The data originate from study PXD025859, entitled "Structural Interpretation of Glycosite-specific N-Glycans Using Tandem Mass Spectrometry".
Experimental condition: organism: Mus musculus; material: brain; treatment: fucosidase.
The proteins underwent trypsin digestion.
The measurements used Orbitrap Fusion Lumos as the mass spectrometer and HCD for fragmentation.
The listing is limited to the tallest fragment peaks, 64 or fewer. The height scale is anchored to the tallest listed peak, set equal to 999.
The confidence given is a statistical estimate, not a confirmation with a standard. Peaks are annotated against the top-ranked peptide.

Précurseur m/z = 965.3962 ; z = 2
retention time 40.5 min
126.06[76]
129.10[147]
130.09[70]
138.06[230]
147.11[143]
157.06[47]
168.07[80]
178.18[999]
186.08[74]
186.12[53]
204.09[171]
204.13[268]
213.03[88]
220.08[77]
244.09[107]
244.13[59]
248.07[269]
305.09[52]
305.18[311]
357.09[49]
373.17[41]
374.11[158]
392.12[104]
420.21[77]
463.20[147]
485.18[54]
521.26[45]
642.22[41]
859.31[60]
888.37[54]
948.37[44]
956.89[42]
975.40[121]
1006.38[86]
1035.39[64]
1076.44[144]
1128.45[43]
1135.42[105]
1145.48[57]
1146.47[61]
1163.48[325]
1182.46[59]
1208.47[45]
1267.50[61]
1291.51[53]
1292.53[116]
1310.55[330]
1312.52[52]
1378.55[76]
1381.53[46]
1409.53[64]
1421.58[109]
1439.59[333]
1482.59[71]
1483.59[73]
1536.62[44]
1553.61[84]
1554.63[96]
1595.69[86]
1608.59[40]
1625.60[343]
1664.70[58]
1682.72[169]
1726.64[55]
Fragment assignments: nothing assigned
Likeliest peptide: unassigned
Neutral mass: 1928.778 Da